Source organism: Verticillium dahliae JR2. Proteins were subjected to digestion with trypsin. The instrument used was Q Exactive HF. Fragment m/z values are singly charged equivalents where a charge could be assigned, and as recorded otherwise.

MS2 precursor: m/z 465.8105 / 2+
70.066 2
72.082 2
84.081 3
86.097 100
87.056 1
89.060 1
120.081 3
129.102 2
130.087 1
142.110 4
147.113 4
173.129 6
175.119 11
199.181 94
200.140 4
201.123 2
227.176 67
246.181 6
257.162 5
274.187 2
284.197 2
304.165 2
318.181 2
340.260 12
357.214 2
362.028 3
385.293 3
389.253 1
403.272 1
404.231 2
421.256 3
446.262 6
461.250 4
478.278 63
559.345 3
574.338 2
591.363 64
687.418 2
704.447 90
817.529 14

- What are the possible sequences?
  LLLLGFVR
How sure: 99%

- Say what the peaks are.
  y1 175.12 | y2 274.19 | y3 421.26 | y4 478.28 | y5 591.36 | y6 704.45 | y7 817.53 | b2 227.18 | b3 340.26 | y2-NH3 257.16 | y3-NH3 404.23 | y4-NH3 461.25 | y5-NH3 574.34 | y6-NH3 687.42 | a2 199.18 | internal-LLG 284.20 | internal-GFV 304.17 | internal-LGF 318.18 | imm V 72.08 | imm L/I 86.10 | imm F 120.08

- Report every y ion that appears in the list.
  y1, y2, y3, y4, y5, y6 and y7.